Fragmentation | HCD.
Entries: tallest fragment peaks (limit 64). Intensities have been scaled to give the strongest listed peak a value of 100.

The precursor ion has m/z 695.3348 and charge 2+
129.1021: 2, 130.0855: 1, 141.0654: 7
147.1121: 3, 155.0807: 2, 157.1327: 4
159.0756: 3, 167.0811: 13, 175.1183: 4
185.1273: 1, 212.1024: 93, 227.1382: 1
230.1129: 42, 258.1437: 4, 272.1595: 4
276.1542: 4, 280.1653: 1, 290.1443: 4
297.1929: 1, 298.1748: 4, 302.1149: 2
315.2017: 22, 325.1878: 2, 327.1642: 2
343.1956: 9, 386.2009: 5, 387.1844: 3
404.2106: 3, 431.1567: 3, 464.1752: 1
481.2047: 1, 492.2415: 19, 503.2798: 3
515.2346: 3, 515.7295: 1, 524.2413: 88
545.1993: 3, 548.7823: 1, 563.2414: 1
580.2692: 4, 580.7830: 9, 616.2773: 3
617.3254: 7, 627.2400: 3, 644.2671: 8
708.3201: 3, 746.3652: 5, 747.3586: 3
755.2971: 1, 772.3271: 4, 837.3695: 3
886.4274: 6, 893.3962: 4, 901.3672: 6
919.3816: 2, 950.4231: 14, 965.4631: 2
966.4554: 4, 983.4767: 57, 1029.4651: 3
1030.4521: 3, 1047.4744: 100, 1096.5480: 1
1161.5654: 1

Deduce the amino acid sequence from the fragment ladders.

Precursor at m/z 695.3348 and 2+, hence neutral mass 1388.655 Da.

In the y series, reading runs from the C-terminus and begins at water plus a proton (19.018):
y1 147.1121: +128.0943 = K
y2 276.1542: +129.0421 = E
y3 404.2106: +128.0564 = Q
y4 503.2798: +99.0692 = V
y5 617.3254: +114.0456 = N
y6 746.3652: +129.0398 = E
y7 893.3962: +147.0310 = M(+15.99)
y8 950.4231: +57.0269 = G
y9 1047.4744: +97.0513 = P
MH+ exceeds the last y ion by 342.19, corresponding to a gap that may be R + W (this step gives no order)

b series, reading in from the N-terminus, initial value a proton (1.007):
b2 159.0756: +158.0683 = a gap that may be A + S, or G + T (this step gives no order)
b3 230.1129: +71.0373 = A
b4 343.1956: +113.0827 = L/I

From these steps alone: [gap 158.0683]ALPGM[Oxidation]ENVQEK. Any L could be I.

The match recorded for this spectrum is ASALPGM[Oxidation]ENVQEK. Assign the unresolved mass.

158.0683 Da is AS, whose residues add up to 158.069.
Total: 1388.661 Da calculated, 1388.655 Da from the precursor.

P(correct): 99%
Annotation:
m/z 147.1121: y(1)
m/z 276.1542: y(2)
m/z 404.2106: y(3)
m/z 503.2798: y(4)
m/z 617.3254: y(5)
m/z 746.3652: y(6)
m/z 893.3962: y(7)
m/z 950.4231: y(8)
m/z 1047.4744: y(9)
m/z 524.2413: y(9)++
m/z 580.7830: y(10)++
m/z 159.0756: b(2)
m/z 230.1129: b(3)
m/z 343.1956: b(4)
m/z 129.1021: y(1)-H2O
m/z 130.0855: y(1)-NH3
m/z 258.1437: y(2)-H2O
m/z 386.2009: y(3)-H2O
m/z 387.1844: y(3)-NH3
m/z 886.4274: y(8)-CH4SO
m/z 983.4767: y(9)-CH4SO
m/z 1029.4651: y(9)-H2O
m/z 1030.4521: y(9)-NH3
m/z 492.2415: y(9)-CH4SO++
m/z 515.2346: y(9)-H2O++
m/z 515.7295: y(9)-NH3++
m/z 548.7823: y(10)-CH4SO++
m/z 141.0654: b(2)-H2O
m/z 212.1024: b(3)-H2O
m/z 325.1878: b(4)-H2O
m/z 315.2017: a(4)
m/z 155.0807: internal PG
m/z 157.1327: internal AL-CO
m/z 185.1273: internal AL
m/z 272.1595: internal SAL
m/z 302.1149: internal PGM[Oxidation]
m/z 431.1567: internal PGM[Oxidation]E
m/z 545.1993: internal PGM[Oxidation]EN
m/z 644.2671: internal PGM[Oxidation]ENV